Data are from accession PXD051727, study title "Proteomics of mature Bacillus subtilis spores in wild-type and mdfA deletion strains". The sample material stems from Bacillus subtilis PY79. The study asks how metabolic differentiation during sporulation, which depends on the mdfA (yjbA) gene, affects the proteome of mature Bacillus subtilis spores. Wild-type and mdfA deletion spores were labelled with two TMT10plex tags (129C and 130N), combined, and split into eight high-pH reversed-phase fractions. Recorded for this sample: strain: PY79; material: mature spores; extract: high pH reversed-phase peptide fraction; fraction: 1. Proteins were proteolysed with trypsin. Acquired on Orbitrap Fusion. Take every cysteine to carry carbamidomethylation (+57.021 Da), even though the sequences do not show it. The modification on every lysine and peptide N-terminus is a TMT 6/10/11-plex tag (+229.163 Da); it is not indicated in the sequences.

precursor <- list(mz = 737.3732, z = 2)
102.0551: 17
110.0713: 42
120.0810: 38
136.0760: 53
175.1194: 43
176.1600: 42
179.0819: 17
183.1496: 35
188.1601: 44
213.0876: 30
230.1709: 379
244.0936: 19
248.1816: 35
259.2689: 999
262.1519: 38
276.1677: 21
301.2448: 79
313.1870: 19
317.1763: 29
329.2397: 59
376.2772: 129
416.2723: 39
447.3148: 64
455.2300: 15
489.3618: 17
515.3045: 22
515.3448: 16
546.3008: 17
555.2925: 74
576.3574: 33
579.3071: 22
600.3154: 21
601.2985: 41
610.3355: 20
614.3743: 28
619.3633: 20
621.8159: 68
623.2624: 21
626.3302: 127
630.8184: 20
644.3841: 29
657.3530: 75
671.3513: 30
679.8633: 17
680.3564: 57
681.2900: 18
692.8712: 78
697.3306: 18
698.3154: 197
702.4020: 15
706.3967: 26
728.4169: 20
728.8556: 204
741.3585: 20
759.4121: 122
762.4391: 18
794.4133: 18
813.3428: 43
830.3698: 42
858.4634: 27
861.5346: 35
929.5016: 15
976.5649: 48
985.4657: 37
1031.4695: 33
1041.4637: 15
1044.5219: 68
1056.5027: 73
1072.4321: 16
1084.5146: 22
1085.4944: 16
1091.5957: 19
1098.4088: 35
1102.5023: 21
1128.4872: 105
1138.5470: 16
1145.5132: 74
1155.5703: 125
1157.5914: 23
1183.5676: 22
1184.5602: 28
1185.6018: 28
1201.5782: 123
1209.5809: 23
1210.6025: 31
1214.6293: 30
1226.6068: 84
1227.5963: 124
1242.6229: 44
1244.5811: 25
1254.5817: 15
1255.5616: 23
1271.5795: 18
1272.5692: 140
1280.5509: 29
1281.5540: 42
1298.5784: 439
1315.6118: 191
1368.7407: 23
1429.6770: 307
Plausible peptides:
1. VSVEDQYIGVN + a sodium ion in place of a proton (+21.982 Da) (site open) 0.40
Interpreted peaks: 830.3698 y7, 1145.5132 y10, 329.2397 b1, 416.2723 b2, 515.3448 b3, 644.3841 b4, 1185.6018 b8, 1242.6229 b9, 813.3428 y7-17, 1041.4637 y9-17, 1128.4872 y10-17, 301.2448 a1, 1214.6293 a9, 102.0551 Imm-E, 136.0760 Imm-Y, 230.1709 whole tag